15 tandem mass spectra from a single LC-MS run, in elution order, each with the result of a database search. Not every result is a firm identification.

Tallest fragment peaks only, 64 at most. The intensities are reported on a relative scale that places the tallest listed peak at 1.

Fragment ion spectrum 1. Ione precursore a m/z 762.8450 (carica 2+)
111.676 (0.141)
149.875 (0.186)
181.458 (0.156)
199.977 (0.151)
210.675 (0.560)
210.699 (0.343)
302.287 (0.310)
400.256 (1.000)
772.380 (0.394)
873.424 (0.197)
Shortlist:
1) STGENYTGAEDPGVK [low]
Fragment ions: y4 (400.26) | y8 (772.38) | y9 (873.42)

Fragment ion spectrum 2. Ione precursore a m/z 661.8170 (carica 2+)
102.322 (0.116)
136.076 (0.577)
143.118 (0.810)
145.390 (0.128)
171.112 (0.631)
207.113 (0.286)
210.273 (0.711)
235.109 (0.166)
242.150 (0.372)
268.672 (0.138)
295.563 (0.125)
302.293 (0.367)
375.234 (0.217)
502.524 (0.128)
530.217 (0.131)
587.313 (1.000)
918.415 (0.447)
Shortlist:
1) GIAYDTDPDSIR [high]
Fragment ions: y5 (587.31) | a2 (143.12) | b2 (171.11) | imm Y (136.08) | y8 (918.42) | b3 (242.15) | int AY-28 (207.11) | y3 (375.23) | int AY (235.11)

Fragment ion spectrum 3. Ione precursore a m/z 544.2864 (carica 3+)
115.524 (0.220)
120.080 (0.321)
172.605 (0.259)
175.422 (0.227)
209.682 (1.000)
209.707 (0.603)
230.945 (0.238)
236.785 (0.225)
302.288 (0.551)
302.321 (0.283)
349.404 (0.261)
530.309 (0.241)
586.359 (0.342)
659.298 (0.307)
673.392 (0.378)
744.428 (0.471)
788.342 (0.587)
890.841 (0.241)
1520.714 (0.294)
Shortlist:
1) KGDSEAAEVASAVQLR [high]
Fragment ions: b8 (788.34) | y7 (744.43) | y6 (673.39) | y5 (586.36) | b7 (659.30)

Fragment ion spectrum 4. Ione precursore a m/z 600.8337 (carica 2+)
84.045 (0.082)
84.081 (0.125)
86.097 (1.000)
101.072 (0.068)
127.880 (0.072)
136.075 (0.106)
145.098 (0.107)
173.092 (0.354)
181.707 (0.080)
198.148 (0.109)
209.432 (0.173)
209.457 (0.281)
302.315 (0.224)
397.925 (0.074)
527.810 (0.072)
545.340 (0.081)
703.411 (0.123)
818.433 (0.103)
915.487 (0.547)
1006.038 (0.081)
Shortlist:
1) TAIPDSAIASVR [high]
Fragment ions: imm L/I (86.10) | y9 (915.49) | b2 (173.09) | y7 (703.41) | a2 (145.10) | y8 (818.43) | y5 (545.34)

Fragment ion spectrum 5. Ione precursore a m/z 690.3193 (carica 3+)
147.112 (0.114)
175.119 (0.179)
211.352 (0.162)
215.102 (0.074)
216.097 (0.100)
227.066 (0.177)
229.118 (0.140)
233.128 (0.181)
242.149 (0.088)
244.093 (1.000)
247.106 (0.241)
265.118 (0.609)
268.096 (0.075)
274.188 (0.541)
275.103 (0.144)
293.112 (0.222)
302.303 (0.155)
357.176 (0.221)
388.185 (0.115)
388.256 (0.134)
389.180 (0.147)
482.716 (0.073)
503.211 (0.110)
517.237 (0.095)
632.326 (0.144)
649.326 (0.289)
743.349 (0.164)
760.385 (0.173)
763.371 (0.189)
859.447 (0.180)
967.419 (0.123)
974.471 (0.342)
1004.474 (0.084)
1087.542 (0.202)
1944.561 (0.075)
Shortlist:
1) DQIQPYQQTGM[Oxidation]NPYDVR [high]
Fragment ions: b2 (244.09) | y2 (274.19) | y5 (649.33) | b3 (357.18) | y6 (763.37) | y1 (175.12) | b2-17 (227.07) | int QPY (389.18) | y8 (967.42) | a2 (216.10) | int QPYQ (517.24) | y9-64 (1004.47)

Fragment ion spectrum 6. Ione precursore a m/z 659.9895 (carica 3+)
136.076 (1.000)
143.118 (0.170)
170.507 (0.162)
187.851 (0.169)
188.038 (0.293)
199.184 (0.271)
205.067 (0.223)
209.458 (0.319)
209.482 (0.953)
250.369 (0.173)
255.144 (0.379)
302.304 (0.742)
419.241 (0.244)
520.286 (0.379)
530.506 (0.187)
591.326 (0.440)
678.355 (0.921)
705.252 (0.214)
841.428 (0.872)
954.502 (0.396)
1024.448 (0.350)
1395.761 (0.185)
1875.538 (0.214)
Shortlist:
1) GM[Oxidation]NPEHQTLLYSATFPR [high]
Fragment ions: imm Y (136.08) | y6 (678.36) | y7 (841.43) | y5 (591.33) | y8 (954.50) | y4 (520.29) | y2-17 (255.14) | b9 (1024.45) | y3 (419.24) | b2 (205.07)

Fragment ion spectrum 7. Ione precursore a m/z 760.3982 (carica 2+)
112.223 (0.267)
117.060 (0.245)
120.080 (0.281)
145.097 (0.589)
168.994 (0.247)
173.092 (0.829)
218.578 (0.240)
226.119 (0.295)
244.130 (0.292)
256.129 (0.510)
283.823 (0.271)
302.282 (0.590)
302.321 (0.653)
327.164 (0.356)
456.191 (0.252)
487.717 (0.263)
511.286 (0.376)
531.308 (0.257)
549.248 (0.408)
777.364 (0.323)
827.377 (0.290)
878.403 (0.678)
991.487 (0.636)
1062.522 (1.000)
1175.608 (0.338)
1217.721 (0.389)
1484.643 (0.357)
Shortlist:
1) TATALALTEVSEADK [very high]
Fragment ions: y10 (1062.52) | b2 (173.09) | y8 (878.40) | y9 (991.49) | a2 (145.10) | b3-18 (256.13) | y5 (549.25) | b6-18 (511.29) | b4-18 (327.16) | y11 (1175.61) | y7 (777.36) | y2-18 (244.13)

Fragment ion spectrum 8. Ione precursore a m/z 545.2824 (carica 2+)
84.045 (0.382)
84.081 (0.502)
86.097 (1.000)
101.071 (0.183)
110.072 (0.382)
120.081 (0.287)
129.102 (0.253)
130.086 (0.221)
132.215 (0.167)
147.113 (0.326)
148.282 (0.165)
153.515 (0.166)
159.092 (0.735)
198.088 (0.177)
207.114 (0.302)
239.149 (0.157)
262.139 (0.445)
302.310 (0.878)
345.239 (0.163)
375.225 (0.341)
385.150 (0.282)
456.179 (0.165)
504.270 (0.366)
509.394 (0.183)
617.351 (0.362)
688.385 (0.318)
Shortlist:
1) QSWAIELDK [very high]
Fragment ions: imm L/I (86.10) | imm W (159.09) | imm K-17 (84.08) | y2 (262.14) | imm E-18 (84.05) | y4 (504.27) | y5 (617.35) | y3 (375.23) | y1 (147.11) | y6 (688.39) | b3-17 (385.15) | y1-18 (129.10) | y1-17 (130.09) | a1 (101.07) | b2-18 (198.09) | b4-17 (456.18)

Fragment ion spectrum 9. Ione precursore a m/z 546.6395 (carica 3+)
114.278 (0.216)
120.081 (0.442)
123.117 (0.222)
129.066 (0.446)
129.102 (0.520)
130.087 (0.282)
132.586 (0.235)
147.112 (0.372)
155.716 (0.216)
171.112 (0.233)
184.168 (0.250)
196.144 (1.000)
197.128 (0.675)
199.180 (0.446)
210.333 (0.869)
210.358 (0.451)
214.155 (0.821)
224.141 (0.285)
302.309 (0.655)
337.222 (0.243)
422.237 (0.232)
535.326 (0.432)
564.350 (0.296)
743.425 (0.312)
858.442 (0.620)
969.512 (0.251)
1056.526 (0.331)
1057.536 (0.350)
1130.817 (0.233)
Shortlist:
1) QIILNPTDAHLAGFK [high]
Fragment ions: a2 (214.16) | y8 (858.44) | y1-18 (129.10) | imm F (120.08) | y5 (535.33) | y1 (147.11) | y10 13C (1057.54) | y10 (1056.53) | y7 (743.43) | b5-18 (564.35) | b2-18 (224.14) | y1-17 (130.09) | b3-18 (337.22) | y4 (422.24)

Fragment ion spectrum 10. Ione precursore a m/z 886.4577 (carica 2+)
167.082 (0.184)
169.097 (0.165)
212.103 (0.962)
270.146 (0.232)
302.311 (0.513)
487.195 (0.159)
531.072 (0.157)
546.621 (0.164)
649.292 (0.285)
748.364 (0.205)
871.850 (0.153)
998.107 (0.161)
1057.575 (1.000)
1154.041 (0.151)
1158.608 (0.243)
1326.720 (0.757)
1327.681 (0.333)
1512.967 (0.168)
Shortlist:
1) FSPNPATPVIVSGGWDK [high]
Fragment ions: y10 (1057.58) | int PN (212.10) | y13 (1326.72) | y6 (649.29) | y11 (1158.61) | int PAT (270.15) | y7 (748.36) | int PA (169.10)

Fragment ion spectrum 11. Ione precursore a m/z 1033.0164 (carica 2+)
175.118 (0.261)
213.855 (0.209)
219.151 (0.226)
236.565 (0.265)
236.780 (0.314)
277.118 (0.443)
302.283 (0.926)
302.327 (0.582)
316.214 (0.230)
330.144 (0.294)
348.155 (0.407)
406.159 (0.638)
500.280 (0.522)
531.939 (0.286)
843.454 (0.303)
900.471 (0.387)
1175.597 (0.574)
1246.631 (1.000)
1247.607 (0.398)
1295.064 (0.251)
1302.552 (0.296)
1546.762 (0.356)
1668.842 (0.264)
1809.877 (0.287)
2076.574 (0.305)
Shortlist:
1) FEEINSVAFQGTIEPVER [very high]
Fragment ions: y11 (1246.63) | b3 (406.16) | y10 (1175.60) | y4 (500.28) | b2 (277.12) | y8 (900.47) | y14 (1546.76) | y7 (843.45) | y1 (175.12)

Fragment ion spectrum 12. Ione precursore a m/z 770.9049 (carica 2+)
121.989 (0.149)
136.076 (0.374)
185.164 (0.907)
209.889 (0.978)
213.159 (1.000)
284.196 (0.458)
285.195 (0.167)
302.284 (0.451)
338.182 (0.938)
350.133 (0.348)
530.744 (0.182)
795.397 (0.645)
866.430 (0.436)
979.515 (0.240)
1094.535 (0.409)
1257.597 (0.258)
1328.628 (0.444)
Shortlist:
1) VIAYDLAGSVVDYR [very high]
Fragment ions: b2 (213.16) | y2 (338.18) | a2 (185.16) | y7 (795.40) | b3 (284.20) | y12 (1328.63) | y8 (866.43) | y10 (1094.54) | imm Y (136.08) | int AYD (350.13) | y11 (1257.60) | y9 (979.52)

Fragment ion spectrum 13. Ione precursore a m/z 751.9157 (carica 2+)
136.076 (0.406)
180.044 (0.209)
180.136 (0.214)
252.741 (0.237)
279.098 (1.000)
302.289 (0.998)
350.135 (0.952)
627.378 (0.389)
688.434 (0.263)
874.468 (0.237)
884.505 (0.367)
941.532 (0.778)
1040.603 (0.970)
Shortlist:
1) YDAIVGSGIPILER [high]
Fragment ions: b2 (279.10) | y10 (1040.60) | b3 (350.14) | y9 (941.53) | imm Y (136.08) | y5 (627.38) | y8 (884.51)

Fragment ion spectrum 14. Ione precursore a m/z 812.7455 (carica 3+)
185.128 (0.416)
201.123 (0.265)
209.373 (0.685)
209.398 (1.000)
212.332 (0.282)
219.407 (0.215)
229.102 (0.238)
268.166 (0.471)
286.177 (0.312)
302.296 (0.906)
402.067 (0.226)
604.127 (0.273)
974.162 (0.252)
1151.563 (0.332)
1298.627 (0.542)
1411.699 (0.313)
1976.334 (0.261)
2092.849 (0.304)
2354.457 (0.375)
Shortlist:
1) ALTVFSPDGHLFQVEYASEAVR [low]
Fragment ions: y11 (1298.63) | b3-18 (268.17) | b2 (185.13) | y10 (1151.56) | y12 (1411.70) | b3 (286.18)

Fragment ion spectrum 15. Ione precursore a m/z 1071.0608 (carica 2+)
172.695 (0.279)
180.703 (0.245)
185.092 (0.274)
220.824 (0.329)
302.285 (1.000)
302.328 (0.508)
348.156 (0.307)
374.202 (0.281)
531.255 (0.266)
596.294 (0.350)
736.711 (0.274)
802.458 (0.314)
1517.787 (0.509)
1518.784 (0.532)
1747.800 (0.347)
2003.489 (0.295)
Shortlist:
1) SPYIYPLYGLGDLPQAFAR [low]
Fragment ions: y14 13C (1518.78) | y14 (1517.79) | y7 (802.46) | b3 (348.16) | b2 (185.09)

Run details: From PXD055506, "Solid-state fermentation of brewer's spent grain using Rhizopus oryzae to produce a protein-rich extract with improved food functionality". The study covers Hordeum vulgare and Rhizopus arrhizus. The sample: treatment: solid-state fermentation with Rhizopus oryzae; material: brewer's spent grain. Proteolytic enzyme: trypsin. Acquisition details: instrument Q Exactive HF, fragmentation HCD.